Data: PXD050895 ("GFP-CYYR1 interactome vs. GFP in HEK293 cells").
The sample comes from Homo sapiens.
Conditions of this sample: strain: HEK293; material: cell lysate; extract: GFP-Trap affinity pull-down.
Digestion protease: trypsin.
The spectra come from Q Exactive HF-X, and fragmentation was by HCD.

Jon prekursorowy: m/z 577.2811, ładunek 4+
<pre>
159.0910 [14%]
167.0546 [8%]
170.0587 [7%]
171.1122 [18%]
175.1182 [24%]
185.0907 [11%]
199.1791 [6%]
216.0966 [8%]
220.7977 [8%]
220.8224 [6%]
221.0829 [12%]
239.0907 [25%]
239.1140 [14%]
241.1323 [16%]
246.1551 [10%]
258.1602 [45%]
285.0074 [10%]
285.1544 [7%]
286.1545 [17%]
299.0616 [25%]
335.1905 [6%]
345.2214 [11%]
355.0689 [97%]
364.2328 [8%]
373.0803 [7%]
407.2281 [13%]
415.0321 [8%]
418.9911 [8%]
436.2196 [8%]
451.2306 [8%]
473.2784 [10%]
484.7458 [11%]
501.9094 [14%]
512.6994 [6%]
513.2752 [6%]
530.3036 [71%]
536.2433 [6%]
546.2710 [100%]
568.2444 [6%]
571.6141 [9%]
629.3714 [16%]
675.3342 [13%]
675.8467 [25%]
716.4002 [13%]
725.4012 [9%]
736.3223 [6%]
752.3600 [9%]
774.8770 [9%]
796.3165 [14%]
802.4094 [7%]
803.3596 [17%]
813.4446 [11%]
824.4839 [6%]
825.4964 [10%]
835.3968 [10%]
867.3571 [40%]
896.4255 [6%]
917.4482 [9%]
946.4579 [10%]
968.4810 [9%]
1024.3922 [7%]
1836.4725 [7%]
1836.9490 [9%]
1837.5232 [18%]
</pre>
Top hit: IGNTEDGAPHKEDEPSVGQVAR (99%)
PTMs: none; Chemical formula: C95H152N30O37; Matched intensity: 23%; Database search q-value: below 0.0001; Protein's organism: Homo sapiens; Precursor neutral mass: 2305.095 Da
Annotation:
- 171.1122: b2
- 175.1182: y1
- 246.1551: y2
- 285.1544: b3
- 345.2214: y3
- 407.2281: y8(2+)
- 473.2784: y4
- 513.2752: y5-NH3
- 530.3036: y5
- 629.3714: y6
- 716.4002: y7
- 736.3223: int(PHKEDE)
- 774.8770: y14(2+)
- 813.4446: y8
- 896.4255: y17(2+)